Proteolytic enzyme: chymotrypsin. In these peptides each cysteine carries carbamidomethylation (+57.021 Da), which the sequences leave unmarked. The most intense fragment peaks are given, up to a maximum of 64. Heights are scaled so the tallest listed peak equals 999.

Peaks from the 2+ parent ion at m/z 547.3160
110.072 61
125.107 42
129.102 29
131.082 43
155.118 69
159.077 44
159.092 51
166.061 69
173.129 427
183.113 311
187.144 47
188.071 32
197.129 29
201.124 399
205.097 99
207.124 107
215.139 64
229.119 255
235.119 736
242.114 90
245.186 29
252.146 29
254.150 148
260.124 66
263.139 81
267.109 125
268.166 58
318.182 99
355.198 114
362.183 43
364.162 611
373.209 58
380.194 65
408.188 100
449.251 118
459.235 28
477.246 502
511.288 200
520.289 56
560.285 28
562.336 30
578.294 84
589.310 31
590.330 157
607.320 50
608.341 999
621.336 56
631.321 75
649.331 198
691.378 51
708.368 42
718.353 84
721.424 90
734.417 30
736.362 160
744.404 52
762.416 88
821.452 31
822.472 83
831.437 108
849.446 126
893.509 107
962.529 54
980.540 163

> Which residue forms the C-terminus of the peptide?
Leucine or isoleucine, written L/I.

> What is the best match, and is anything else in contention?
LSATLPHEIL
Certainty: 99%
Lower-ranked matches: none in contention

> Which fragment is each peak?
{"imm H": 110.072, "int(SA-28)": 131.082, "int(SA)": 159.077, "a(2)": 173.129, "b(2)-18": 183.113, "int(TL-28)": 187.144, "int(TL-18)": 197.129, "b(2)": 201.124, "int(PH-28)": 207.124, "int(TL)": 215.139, "int(PH)": 235.119, "int(SAT-18)": 242.114, "y(2)": 245.186, "b(3)-18": 254.150, "int(SAT)": 260.124, "int(HE)": 267.109, "b(4)-18": 355.198, "int(HEI-18)": 362.183, "int(PHE)": 364.162, "b(4)": 373.209, "int(HEI)": 380.194, "int(TLPH)": 449.251, "int(LPHE)": 477.246, "y(4)": 511.288, "y(5)-18": 590.330, "y(5)": 608.341, "y(6)": 721.424, "a(8)": 821.452, "y(7)": 822.472, "b(8)-18": 831.437, "b(8)": 849.446, "y(8)": 893.509, "b(9)": 962.529, "y(9)": 980.540}

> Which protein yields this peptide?
RNA helicase (eif-4a3, Q9BL61), residues 205 to 214; number of other genes with the same peptide: 1.